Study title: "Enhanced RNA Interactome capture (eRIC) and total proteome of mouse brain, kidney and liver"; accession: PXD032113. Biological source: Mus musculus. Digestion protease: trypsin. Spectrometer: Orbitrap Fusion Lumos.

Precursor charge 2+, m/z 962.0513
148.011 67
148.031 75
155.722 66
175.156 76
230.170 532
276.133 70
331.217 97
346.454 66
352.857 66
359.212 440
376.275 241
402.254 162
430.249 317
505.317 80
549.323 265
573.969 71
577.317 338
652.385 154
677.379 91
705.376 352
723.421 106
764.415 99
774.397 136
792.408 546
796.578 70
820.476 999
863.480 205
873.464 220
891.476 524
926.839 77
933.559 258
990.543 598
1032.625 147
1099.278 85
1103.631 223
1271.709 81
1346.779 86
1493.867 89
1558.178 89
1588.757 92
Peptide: (+229.16)-EAFQSVVLPAFEK(+229.16), firm
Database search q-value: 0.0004
Source protein: Enhancer of mRNA-decapping protein 4 (Edc4, Q3UJB9)
Position in protein: 1121-1133
Taxon: Mus musculus
Stretches of unproven order: none
Identified fragments:
148.011 67 n/a
148.031 75 n/a
155.722 66 n/a
175.156 76 n/a
230.170 532 intact tag
276.133 70 int FQ
331.217 97 a1
346.454 66 n/a
352.857 66 n/a
359.212 440 b1
376.275 241 y1
402.254 162 a2
430.249 317 b2
505.317 80 y2
549.323 265 a3
573.969 71 n/a
577.317 338 b3
652.385 154 y3
677.379 91 a4
705.376 352 b4
723.421 106 y4
764.415 99 a5
774.397 136 b5-H2O
792.408 546 b5
796.578 70 n/a
820.476 999 y5
863.480 205 a6
873.464 220 b6-H2O
891.476 524 b6
926.839 77 n/a
933.559 258 y6
990.543 598 b7
1032.625 147 y7
1099.278 85 n/a
1103.631 223 b8
1271.709 81 b10
1346.779 86 y10
1493.867 89 n/a
1558.178 89 n/a
1588.757 92 n/a